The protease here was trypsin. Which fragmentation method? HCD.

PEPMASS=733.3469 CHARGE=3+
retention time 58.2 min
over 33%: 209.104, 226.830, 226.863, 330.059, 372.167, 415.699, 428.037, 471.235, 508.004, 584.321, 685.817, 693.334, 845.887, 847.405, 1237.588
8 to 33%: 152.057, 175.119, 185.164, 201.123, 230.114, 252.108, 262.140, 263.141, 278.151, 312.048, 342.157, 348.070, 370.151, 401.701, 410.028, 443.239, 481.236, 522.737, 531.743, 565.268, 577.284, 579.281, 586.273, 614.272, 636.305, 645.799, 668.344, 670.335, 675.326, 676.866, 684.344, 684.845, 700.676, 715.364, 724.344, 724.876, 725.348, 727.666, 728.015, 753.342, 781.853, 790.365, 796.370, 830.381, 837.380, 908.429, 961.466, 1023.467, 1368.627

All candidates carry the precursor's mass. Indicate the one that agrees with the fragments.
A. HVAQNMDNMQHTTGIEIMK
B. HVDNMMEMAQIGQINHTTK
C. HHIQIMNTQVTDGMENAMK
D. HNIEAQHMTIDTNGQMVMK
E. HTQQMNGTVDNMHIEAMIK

HNIEAQHMTIDTNGQMVMK, option D.

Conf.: very strong, 99%
Peak labels: b2 at 252.108, y2 at 278.151, int HMT at 370.151, b7(2+) at 415.699, b9-H2O(2+) at 522.737, b9(2+) at 531.743, b5 at 565.268, b10-H2O(2+) at 579.281, b11(2+) at 645.799, b6-H2O at 675.326, b6 at 693.334, p-NH3(3+) at 727.666, b13(2+) at 753.342, b14(2+) at 781.853, y7-NH3 at 790.365, b7 at 830.381, b15-NH3(2+) at 837.380, b15(2+) at 845.887, y8 at 908.429, y9 at 1023.467, y11 at 1237.588, y12 at 1368.627